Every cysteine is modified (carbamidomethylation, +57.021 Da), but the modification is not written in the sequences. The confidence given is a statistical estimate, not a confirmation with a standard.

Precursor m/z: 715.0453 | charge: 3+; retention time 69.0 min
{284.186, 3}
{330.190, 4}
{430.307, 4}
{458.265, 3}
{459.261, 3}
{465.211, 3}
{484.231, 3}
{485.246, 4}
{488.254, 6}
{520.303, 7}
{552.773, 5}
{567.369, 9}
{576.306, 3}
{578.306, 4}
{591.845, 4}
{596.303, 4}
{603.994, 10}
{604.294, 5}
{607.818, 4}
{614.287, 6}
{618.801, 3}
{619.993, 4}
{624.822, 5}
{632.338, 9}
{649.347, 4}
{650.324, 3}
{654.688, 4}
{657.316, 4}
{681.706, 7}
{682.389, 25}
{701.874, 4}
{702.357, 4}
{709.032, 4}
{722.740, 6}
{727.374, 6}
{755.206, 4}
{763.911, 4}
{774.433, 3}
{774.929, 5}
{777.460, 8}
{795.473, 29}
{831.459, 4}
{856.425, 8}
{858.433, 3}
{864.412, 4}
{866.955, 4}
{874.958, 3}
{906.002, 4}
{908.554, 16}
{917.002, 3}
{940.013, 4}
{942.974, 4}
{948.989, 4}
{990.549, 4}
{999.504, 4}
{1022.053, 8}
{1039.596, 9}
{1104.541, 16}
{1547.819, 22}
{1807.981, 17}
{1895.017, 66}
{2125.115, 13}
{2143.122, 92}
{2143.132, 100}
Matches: {"TFSFLHELEMLLDHGLIK": "99%"}
Modified residues: none
Calculated monoisotopic mass: 2142.1183 Da
Precursor error: -2.0 ppm
Organism: Chryseobacterium nematophagum
Marked peaks:
m/z 2143.132: parent
m/z 1895.017: y16
m/z 795.473: y7
m/z 682.389: y6
m/z 1547.819: y13
m/z 1807.981: y15
m/z 908.554: y8
m/z 1104.541: b9
m/z 1039.596: y9
m/z 567.369: y5
m/z 632.338: y16³⁺
m/z 777.460: y7-H2O
m/z 520.303: y9²⁺
m/z 488.254: b8²⁺
m/z 552.773: b9²⁺
m/z 430.307: y4
m/z 596.303: b5
m/z 578.306: b5-H2O
m/z 576.306: y10-NH3²⁺
m/z 284.186: y5²⁺
m/z 465.211: b4-H2O

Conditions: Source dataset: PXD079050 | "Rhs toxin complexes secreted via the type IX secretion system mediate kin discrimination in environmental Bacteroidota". Organism(s): Chryseobacterium nematophagum. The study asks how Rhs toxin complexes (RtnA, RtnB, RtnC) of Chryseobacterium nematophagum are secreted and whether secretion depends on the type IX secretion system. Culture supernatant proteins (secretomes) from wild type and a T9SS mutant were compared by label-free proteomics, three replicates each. Sample details: material: culture supernatant (secreted proteins); time: overnight culture; extract: TCA precipitation. The proteins had been digested by trypsin. The data come from timsTOF HT.